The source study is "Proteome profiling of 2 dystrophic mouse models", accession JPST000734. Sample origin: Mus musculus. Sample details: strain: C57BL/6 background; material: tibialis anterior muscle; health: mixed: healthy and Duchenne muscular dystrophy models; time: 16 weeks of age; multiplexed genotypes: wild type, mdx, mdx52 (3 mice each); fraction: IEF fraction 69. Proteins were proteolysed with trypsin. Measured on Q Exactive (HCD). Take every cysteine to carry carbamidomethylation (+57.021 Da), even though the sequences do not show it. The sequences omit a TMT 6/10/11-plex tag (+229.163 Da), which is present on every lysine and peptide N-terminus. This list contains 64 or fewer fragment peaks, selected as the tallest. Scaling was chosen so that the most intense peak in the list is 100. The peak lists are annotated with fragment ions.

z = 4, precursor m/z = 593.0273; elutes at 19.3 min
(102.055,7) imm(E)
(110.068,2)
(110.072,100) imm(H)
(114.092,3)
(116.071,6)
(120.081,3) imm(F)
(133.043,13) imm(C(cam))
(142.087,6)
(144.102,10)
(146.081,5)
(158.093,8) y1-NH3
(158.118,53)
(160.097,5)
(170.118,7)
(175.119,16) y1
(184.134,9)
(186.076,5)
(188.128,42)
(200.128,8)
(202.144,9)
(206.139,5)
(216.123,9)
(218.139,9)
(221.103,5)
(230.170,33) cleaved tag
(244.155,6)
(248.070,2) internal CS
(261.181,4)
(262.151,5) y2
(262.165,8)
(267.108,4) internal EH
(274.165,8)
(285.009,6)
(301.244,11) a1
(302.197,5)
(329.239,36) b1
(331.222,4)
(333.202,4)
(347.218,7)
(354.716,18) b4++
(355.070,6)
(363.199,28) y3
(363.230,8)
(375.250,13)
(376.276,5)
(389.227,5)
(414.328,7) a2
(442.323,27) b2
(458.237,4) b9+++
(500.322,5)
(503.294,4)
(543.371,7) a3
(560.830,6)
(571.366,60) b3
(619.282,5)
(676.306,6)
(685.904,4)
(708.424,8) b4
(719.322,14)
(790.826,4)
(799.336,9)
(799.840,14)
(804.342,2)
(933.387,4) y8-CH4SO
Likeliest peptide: VIEHCSNFREENM[Oxidation]DTSR - very high, 99%
Modifications: oxidation on M13
Elemental formula: C93[13C]4H154N29[15N]O35S2
Mass error: +2.6 ppm
Intensity explained: 53%
Species: Mus musculus
Precursor neutral mass: 2368.080 Da